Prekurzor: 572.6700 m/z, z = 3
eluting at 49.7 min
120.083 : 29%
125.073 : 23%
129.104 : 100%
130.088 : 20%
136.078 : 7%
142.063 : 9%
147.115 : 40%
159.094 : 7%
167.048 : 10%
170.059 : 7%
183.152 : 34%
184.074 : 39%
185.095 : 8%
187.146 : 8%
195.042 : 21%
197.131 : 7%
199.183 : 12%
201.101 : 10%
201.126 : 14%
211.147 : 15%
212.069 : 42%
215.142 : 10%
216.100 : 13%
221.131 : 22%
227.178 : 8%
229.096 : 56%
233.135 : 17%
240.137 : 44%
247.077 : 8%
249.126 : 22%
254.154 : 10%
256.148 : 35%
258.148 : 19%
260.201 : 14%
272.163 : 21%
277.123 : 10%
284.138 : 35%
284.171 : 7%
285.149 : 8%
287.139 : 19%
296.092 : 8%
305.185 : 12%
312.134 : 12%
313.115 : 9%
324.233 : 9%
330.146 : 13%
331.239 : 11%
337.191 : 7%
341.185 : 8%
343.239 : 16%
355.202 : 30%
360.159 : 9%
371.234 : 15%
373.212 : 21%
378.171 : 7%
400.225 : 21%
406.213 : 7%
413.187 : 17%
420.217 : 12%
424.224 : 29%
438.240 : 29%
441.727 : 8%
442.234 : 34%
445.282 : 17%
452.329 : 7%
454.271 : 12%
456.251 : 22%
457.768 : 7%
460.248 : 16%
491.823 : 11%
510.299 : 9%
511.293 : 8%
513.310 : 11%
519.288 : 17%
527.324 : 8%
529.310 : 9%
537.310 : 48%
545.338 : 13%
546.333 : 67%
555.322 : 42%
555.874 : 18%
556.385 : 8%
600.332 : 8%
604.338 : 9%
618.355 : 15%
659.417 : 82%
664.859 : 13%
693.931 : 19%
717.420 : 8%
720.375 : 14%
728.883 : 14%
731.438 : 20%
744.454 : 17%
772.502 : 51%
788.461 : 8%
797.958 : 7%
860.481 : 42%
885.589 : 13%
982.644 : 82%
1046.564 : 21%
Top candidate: NNTFEKPILLTNAIK (99%)
Mods: none
Theoretical neutral mass: 1714.9618 Da
Precursor error: +15.4 ppm
Bonds covered: 12 of 14
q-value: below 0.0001
Ion assignments: imm. F 120.083; y1-H2O 129.104; y1-NH3 130.088; y1 147.115; a2 201.101; b2-NH3 212.069; b2 229.096; y2 260.201; int. TNA 287.139; b3-H2O 312.134; b3-NH3 313.115; int. PIL 324.233; b3 330.146; y3 331.239; int. EKP-H2O 337.191; int. EKP 355.202; int. TFE-H2O 360.159; int. TFE 378.171; int. LTNA 400.225; y4 445.282; int. KPIL 452.329; y9^2+ 491.823; y5-NH3 529.310; y5 546.333; y10^2+ 555.874; y6 659.417; y12^2+ 693.931; y13^2+ 744.454; y7 772.502; y8 885.589; y9 982.644

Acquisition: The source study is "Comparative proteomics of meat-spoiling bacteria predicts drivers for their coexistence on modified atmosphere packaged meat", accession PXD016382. Recorded for this sample: material: bacterial cells; medium: meat simulation medium; time: exponential growth phase. The protease used was trypsin. Mass spectrometer: Q Exactive HF-X. Fragmentation method: HCD.